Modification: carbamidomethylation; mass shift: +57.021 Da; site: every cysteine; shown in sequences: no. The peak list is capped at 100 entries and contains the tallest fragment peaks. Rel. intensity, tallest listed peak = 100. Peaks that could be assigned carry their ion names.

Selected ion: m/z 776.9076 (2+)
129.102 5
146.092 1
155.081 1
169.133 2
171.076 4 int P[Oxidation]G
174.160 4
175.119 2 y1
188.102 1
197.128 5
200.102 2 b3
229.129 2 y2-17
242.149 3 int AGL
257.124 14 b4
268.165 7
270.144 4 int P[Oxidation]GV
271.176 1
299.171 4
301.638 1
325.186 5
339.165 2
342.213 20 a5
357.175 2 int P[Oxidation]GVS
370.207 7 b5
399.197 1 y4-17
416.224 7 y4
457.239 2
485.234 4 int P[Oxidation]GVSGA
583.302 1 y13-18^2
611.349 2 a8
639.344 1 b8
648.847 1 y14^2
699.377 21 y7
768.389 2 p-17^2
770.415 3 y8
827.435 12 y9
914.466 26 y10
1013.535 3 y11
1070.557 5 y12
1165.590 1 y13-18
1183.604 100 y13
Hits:
- GAAGLP[Oxidation]GVSGAP[Oxidation]GLP[Oxidation]GAR - more likely than not, 75%
Measured neutral mass: 1551.801 Da

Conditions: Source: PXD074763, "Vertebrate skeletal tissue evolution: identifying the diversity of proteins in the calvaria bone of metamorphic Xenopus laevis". Source species: Xenopus laevis. Stage NF60 calvaria cleaned with collagenase/trypsin and dried, chondroitinase-treated, then extracted sequentially with 4 M guanidine (E1) and 0.5 M EDTA (E2). SP3 cleanup and trypsin digestion, reversed-phase nanoLC on UltiMate 3000 with Q Exactive HF-X, HCD. Experimental condition: material: calvaria bone (frontoparietal); time: stage NF60 (metamorphic tadpole). The digest was prepared with trypsin. Mass spectrometer: Q Exactive HF-X. The software merged each recognised isotope cluster into one peak at charge 1.